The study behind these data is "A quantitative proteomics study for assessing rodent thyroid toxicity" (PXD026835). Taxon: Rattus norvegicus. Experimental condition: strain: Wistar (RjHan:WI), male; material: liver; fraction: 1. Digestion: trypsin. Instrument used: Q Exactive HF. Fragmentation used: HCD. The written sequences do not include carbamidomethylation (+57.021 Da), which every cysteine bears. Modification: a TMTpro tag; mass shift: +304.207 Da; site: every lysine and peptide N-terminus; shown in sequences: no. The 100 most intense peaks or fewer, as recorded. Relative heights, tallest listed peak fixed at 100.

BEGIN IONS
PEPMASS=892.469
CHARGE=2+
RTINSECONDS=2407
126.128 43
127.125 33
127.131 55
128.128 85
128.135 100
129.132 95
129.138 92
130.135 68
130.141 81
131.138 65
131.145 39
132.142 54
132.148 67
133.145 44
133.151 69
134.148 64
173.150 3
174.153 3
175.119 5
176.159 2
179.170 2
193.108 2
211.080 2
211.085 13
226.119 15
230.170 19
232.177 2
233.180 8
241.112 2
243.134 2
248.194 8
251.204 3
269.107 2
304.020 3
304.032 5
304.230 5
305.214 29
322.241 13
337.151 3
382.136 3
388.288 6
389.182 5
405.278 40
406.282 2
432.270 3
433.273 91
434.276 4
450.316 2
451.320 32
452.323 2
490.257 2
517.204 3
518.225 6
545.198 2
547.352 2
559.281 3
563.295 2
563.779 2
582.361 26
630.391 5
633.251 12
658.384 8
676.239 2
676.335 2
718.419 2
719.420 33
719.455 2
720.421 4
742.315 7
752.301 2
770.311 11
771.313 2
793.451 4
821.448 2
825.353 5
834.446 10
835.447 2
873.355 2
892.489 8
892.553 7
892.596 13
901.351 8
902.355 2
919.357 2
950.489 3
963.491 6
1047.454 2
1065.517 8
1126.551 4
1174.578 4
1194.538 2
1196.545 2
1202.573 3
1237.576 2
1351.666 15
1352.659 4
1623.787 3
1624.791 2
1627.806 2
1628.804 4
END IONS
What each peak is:
| m/z | ion |
|---|---|
| 451.32 | y1 +K |
| 582.36 | y2 +M |
| 719.42 | y3 +H |
| 834.45 | y4 +D |
| 963.49 | y5 +E |
| 1126.55 | y6 +Y |
| 563.78 | y6(2+) |
| 1351.67 | y8 +PQ |
| 676.34 | y8(2+) |
| 433.27 | b1 +Q |
| 658.38 | b3 +PQ |
| 821.45 | b4 +Y |
| 950.49 | b5 +E |
| 1065.52 | b6 +D |
| 1202.57 | b7 +H |
| 1237.58 | y7-NH3 |
| 405.28 | a1 |
| 630.39 | a3 |
| 793.45 | a4 |
| 1174.58 | a7 |
| 226.12 | PQ internal |
| 241.11 | HM-CO internal |
| 269.11 | HM internal |
| 382.14 | EDH internal |
| 389.18 | PQY internal |
| 518.23 | PQYE internal |
| 545.20 | YEDH internal |
| 633.25 | PQYED internal |
| 770.31 | PQYEDH internal |
| 305.21 | intact tag |
| 126.13 | tag reporter |
| 127.13 | tag reporter |
| 127.13 | tag reporter |
| 128.13 | tag reporter |
| 128.14 | tag reporter |
| 129.13 | tag reporter |
| 129.14 | tag reporter |
| 130.14 | tag reporter |
| 130.14 | tag reporter |
| 131.14 | tag reporter |
| 131.15 | tag reporter |
| 132.14 | tag reporter |
| 132.15 | tag reporter |
| 133.15 | tag reporter |
| 133.15 | tag reporter |
| 134.15 | tag reporter |
| 406.28 | a1 M+1 |
| 434.28 | b1 M+1 |
| 452.32 | y1 M+1 |
| 720.42 | y3 M+1 |
| 771.31 | PQYEDH internal M+1 |
| 835.45 | y4 M+1 |
| 1352.66 | y8 M+1 |
Peptide: QPQYEDHMK
Est. probability: 99%
Next best: none in contention
Modified residues: only the fixed ones
Order taken from the database: P2-Q3